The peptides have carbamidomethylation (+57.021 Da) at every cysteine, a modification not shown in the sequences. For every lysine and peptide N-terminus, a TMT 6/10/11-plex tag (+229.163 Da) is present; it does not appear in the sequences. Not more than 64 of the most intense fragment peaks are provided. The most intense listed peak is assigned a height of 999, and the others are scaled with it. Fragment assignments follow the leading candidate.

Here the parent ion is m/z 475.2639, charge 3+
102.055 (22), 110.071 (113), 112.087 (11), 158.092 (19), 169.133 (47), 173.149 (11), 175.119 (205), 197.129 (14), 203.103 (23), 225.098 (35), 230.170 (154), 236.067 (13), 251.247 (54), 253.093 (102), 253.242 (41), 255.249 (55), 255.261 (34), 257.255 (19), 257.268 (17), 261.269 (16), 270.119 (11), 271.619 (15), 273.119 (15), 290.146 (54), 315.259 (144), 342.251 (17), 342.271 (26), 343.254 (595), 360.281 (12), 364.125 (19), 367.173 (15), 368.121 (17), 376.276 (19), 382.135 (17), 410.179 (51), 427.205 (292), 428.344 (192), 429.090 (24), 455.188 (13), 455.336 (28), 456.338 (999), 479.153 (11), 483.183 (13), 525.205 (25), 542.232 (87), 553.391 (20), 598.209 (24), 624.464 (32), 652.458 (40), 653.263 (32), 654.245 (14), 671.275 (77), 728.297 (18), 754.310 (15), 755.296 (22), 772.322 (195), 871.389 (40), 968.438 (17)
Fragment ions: 175.119 = y1 +R, 290.146 = y2 +D, 427.205 = y3 +H, 542.232 = y4 +D, 271.619 = y4^2, 671.275 = y5 +E, 772.322 = y6 +T, 871.389 = y7 +V, 968.438 = y8 +P, 343.254 = b1 +L, 456.338 = b2 +I, 553.391 = b3 +P, 652.458 = b4 +V, 158.092 = y1-NH3, 273.119 = y2-NH3, 410.179 = y3-NH3, 525.205 = y4-NH3, 653.263 = y5-H2O, 654.245 = y5-NH3, 754.310 = y6-H2O, 755.296 = y6-NH3, 315.259 = a1, 428.344 = a2, 624.464 = a4, 169.133 = internal-PV-CO, 197.129 = internal-PV, 225.098 = internal-DH-CO, 253.093 = internal-DH, 364.125 = internal-EDH-H2O, 368.121 = internal-DHD, 382.135 = internal-EDH, 483.183 = internal-TEDH, 102.055 = imm. E, 110.071 = imm. H, 112.087 = imm. R-NH3, 230.170 = cleaved tag
Call: LIPVTEDHDR
ID confidence: 99%
Formula: C59[13C]4H103N16[15N]O20 | Calculated mass: 1422.7670 Da | Error: +2.0 ppm | Share of listed intensity explained: 88% | Cleavages seen: 9 of 9 | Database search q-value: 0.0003 | Source protein: Biliverdin reductase B (A0A3Q2E5V0) | Position in protein: 126-135 | Measured neutral mass: 1422.770 Da | Stretches of unproven order: none

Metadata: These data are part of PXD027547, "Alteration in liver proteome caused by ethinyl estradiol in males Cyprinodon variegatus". Sample species: Cyprinodon variegatus. The protease here was trypsin. Data acquired on LTQ Orbitrap Elite.